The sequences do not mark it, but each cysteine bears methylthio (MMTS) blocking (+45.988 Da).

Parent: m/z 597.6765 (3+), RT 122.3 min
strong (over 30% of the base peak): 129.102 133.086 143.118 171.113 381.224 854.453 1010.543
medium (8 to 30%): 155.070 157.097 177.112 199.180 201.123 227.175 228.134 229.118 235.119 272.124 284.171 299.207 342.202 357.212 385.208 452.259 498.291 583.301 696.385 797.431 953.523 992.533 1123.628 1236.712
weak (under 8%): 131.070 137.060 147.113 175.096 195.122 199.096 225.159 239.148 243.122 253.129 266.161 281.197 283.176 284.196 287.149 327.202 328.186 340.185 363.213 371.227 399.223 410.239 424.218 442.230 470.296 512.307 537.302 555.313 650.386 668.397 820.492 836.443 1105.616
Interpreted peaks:
147.113 y1 +K
284.171 y2 +H
381.224 y3 +P
452.259 y4 +A
583.301 y5 +M
696.385 y6 +I
797.431 y7 +T
399.223 y7++
854.453 y8 +G
953.523 y9 +V
1010.543 y10 +G
1123.628 y11 +I
1236.712 y12 +L
171.113 b2 +GL
228.134 b3 +G
327.202 b4 +V
442.230 b5 +D
555.313 b6 +I
668.397 b7 +L
129.102 y1-H2O
266.161 y2-H2O
363.213 y3-H2O
340.185 y6-NH3++
836.443 y8-H2O
992.533 y10-H2O
1105.616 y11-H2O
424.218 b5-H2O
537.302 b6-H2O
650.386 b7-H2O
820.492 b9-H2O
143.118 a2
299.207 a4
157.097 internal-GV
199.180 internal-IL-CO
201.123 internal-DI-CO
227.175 internal-IL
229.118 internal-DI
235.119 internal-PH
272.124 internal-GVD
284.196 internal-LIG
328.186 internal-VDI
342.202 internal-DIL
371.227 internal-VGTI
385.208 internal-LGVD
Top hit: GLGVDILIGVGTIMAPHK 99%
Chemical formula: C81H139N21O22S
Calculated monoisotopic mass: 1790.0124 Da
Bond coverage: 16 of 17
Residues the ladder does not order: G1-L2

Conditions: Taxonomy: Marchantia polymorpha. Peptides were produced with trypsin as the protease. Fragmentation: HCD; instrument: Orbitrap Exploris 480.